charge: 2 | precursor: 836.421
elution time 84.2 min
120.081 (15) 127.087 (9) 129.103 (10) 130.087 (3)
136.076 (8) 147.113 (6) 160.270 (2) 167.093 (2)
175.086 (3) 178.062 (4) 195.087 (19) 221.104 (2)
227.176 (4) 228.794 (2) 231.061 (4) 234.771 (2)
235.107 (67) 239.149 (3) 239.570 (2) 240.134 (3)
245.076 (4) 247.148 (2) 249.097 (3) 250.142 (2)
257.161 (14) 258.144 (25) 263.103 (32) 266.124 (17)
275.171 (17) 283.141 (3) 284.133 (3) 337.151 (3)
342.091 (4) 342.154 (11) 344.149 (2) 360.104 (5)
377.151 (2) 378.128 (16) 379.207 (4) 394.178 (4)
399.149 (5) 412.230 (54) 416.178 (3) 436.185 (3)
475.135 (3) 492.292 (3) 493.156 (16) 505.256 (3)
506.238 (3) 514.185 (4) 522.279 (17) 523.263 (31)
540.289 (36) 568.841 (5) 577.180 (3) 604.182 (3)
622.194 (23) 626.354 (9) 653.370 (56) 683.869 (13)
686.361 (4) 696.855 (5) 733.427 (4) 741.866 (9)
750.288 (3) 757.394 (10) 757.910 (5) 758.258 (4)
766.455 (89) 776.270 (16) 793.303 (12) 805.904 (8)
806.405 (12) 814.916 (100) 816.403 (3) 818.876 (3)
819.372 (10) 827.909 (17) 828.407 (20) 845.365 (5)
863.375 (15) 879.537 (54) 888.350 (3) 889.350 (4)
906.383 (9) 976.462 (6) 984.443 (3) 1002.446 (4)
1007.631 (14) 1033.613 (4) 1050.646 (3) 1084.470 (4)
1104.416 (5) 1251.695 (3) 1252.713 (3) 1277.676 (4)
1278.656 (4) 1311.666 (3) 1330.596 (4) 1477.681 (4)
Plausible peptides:
  DFDDEK(carb)ILIQHQK 0.55
  (carb)-DFDDEKILIQHQK 0.45
Localization is not certain.
Protein's organism: Homo sapiens
Precursor neutral mass: 1670.827 Da
Fragment annotation, assuming the first: y6 (766.455); a2 (235.107); y5 (653.370); y3 (412.230); y7 (879.537); y4 (540.289); b2 (263.103); y4-NH3 (523.263); y2-NH3 (258.144); b5 (622.194); parent-NH3++ M+1 (828.407); internal QH (266.124); y2 (275.171); y4-H2O (522.279); parent-NH3++ (827.909); b6-NH3 (776.270); b3 (378.128); b4 (493.156); imm. F (120.081); y2-H2O (257.161); b6 (793.303); y1-H2O (129.103); b7 (906.383); y1 (147.113); y11-NH3++ (696.855); internal DDE (360.104); y10-NH3 (1277.676); b8-NH3 (1002.446); b7-NH3 (889.350); y8-NH3 (1033.613); internal DD (231.061); internal DE (245.076); internal IL (227.176); internal IQH (379.207); internal DDE-H2O (342.091); y1-NH3 (130.087); y8 (1050.646); b5-H2O (604.182); internal DEK(carb) (416.178); internal LIQH (492.292)

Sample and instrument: Source organism: Homo sapiens. Digestion of the proteins employed trypsin. For these spectra the fragmentation method was HCD.